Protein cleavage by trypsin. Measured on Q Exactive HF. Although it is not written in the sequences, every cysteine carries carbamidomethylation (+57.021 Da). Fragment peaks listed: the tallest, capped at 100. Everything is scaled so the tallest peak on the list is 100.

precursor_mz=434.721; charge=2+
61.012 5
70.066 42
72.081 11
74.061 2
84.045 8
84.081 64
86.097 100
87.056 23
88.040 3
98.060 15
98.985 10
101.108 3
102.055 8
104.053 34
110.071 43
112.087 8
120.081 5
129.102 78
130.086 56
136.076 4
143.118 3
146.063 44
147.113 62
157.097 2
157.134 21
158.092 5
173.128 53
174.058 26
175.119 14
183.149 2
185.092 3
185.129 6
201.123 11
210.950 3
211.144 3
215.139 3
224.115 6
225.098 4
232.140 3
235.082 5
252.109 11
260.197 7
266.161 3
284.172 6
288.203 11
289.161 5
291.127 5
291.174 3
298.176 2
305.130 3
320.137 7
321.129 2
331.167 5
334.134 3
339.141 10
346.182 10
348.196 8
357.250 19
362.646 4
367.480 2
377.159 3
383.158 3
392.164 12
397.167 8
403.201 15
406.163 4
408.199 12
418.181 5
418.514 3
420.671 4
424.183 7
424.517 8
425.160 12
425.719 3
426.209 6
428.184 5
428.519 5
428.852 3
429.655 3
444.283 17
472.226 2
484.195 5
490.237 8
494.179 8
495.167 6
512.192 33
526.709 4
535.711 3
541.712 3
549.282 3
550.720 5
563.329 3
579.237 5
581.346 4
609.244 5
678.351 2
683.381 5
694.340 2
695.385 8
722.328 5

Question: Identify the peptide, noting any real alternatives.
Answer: [+42.0106]-MNHSPLK
Match confidence: 99%

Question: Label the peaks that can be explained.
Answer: immonium P at 70.066; immonium K-17 at 84.081; immonium L/I at 86.097; immonium N at 87.056; immonium K at 101.108; immonium M at 104.053; immonium H at 110.071; y1-18 at 129.102; y1-17 at 130.086; a1 at 146.063; y1 at 147.113; internal-SP-28 at 157.097; b1 at 174.058; internal-PL-28 at 183.149; internal-SP at 185.092; internal-PL at 211.144; internal-NH-28 at 224.115; internal-HS at 225.098; internal-NH at 252.109; y2 at 260.197; y5^2 at 291.174; internal-SPL at 298.176; b5^2 at 305.130; internal-NHS-18 at 321.129; internal-NHS at 339.141; y6^2 at 348.196; y3 at 357.250; a3 at 397.167; b3 at 425.160; parent-18^2 at 425.719; parent-17^2 at 426.209; y4 at 444.283; a4 at 484.195; b4-18 at 494.179; b4-17 at 495.167; b4 at 512.192; y5-18 at 563.329; y5 at 581.346; b5 at 609.244; y6-17 at 678.351; y6 at 695.385; b6 at 722.328

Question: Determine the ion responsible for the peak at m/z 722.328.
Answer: The peak at m/z 722.328 is b6: the first 6 residues (MNHSPL), charge 1+.